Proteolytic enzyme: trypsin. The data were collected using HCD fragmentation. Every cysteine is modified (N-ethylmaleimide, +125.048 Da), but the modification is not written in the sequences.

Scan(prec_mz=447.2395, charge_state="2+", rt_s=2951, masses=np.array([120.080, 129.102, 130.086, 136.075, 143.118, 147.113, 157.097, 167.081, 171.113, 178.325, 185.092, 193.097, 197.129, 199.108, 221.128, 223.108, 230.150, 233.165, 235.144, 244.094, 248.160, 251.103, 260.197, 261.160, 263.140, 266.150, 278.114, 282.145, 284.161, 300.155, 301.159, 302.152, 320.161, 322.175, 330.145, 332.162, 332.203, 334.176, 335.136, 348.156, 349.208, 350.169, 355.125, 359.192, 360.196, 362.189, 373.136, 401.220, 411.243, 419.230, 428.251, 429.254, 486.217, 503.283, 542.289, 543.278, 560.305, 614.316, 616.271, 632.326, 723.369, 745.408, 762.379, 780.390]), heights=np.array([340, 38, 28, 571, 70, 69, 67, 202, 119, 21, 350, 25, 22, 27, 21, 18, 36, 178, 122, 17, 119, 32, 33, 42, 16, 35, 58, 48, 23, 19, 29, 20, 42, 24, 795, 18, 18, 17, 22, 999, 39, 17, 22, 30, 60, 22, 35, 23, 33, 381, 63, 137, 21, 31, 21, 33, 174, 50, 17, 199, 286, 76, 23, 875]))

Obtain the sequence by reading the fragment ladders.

The neutral mass of the precursor (m/z 447.2395, 2+) is 892.464 Da.

y series, reading in from the C-terminus, initial value water plus a proton (19.018):
y1 147.113: +128.095 = K
y2 248.160: +101.047 = T
y3 349.208: +101.048 = T
y5 560.305: +211.097 = perhaps N + P (order unknown)
y6 723.369: +163.064 = Y
y7 780.390: +57.021 = G
Interval from the last y ion to the full peptide (MH+): 113.08 = L/I

b ions: N-terminus first, starting mass one proton (1.007):
b2 171.113: +170.106 = perhaps A + V, or G + L/I (order unknown)
b3 334.176: +163.063 = Y

Together the steps give LGY[gap 211.097]TTK, with each open stretch written as its mass. Any L could be I.

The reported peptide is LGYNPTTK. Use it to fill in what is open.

211.097 Da is NP, whose residues add up to 211.096.
Total: 892.465 Da calculated, 892.464 Da from the precursor.

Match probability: 0.99
Interpreted peaks: y_1 +K = 147.113; y_2 +T = 248.160; y_3 +T = 349.208; y_5 +NP = 560.305; y_6 +Y = 723.369; y_6(2+) = 362.189; y_7 +G = 780.390; b_2 +LG = 171.113; b_3 +Y = 334.176; y_1-H2O = 129.102; y_1-NH3 = 130.086; y_2-H2O = 230.150; y_4-H2O = 428.251; y_5-H2O = 542.289; y_5-NH3 = 543.278; y_7-H2O = 762.379; a_2 = 143.118; int PTT-H2O = 282.145; int PTT = 300.155; int GYN = 335.136; immonium Y = 136.075